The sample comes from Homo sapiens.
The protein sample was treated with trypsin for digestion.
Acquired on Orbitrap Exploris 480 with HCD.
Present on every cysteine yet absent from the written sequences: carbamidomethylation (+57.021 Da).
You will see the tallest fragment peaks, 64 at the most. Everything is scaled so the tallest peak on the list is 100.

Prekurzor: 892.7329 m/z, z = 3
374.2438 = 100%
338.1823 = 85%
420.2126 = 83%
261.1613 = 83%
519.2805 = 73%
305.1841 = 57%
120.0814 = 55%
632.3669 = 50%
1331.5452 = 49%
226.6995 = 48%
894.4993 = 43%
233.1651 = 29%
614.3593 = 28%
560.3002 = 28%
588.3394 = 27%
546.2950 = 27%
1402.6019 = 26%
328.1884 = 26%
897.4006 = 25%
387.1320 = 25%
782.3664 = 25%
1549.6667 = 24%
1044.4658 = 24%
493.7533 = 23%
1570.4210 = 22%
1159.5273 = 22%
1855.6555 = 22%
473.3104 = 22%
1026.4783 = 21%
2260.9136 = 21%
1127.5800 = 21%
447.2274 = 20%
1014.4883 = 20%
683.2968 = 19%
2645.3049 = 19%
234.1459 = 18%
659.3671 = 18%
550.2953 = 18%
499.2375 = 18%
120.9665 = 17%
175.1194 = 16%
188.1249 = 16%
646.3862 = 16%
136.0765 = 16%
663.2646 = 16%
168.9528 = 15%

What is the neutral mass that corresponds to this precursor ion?
The m/z less the proton mass (1.00728), all multiplied by 3, is 2675.177 Da.

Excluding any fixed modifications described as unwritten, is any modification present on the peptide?
No.

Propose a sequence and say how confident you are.
CPEGTKPMLIFAGDDFDVTEDYR (prob. 0.99)

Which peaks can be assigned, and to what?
[(120.08, "Imm-F"), (136.08, "Imm-Y"), (175.12, "y1"), (338.18, "y2"), (374.24, "internal-LIF"), (387.13, "b3"), (499.24, "b9-NH3^2"), (683.30, "y5"), (782.37, "y6"), (897.40, "y7"), (1014.49, "b9"), (1044.47, "y8"), (1127.58, "b10"), (1331.55, "y11"), (1402.60, "y12"), (1549.67, "y13")]

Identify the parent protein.
Ribosome production factor 2 homolog (RPF2, Q9H7B2), residues 135 to 157.

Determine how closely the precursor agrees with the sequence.
Compared with the calculated m/z (892.7367), the error amounts to -4.3 ppm.

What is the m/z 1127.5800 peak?
The signal at m/z 1127.5800 is annotated b10: the first 10 residues (CPEGTKPMLI), charge 1+.